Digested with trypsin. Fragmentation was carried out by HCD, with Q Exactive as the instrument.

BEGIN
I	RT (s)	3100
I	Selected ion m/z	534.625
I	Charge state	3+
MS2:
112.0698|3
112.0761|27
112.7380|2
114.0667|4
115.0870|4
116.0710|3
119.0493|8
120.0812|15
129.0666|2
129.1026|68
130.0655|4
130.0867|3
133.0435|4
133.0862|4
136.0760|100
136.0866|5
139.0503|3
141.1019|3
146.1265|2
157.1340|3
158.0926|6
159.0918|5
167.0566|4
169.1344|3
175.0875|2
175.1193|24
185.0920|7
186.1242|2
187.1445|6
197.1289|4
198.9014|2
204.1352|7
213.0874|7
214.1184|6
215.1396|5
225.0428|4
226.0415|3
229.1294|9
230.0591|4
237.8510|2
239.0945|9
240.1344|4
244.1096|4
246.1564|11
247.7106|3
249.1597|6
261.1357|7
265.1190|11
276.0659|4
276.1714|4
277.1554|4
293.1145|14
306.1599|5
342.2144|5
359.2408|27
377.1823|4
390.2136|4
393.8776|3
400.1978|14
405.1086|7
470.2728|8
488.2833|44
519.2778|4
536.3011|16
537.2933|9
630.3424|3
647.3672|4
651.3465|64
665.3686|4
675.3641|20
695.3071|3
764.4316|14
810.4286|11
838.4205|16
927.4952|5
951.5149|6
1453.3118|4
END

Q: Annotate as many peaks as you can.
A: 175.1193: y1 | 246.1564: y2 | 359.2408: y3 | 488.2833: y4 | 651.3465: y5 | 764.4316: y6 | 927.4952: y7 | 276.1714: b2 | 519.2778: b4 | 675.3641: b5 | 838.4205: b6 | 951.5149: b7 | 158.0926: y1-NH3 | 229.1294: y2-NH3 | 342.2144: y3-NH3 | 470.2728: y4-H2O | 647.3672: a5 | 810.4286: a6 | 186.1242: GK[+27.9949]-CO internal | 214.1184: GK[+27.9949] internal | 244.1096: WG internal | 249.1597: YL-CO internal | 265.1190: YE-CO internal | 277.1554: YL internal | 293.1145: YE internal | 377.1823: GK[+27.9949]Y internal | 400.1978: WGK[+27.9949] internal | 120.0812: immonium F | 136.0760: immonium Y | 159.0918: immonium W

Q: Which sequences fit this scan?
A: KFWGK[+27.9949]YLYEIAR
Conf.: strong, 90%

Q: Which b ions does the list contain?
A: b2, b4, b5, b6 and b7.

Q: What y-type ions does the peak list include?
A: y1, y2, y3, y4, y5, y6 and y7.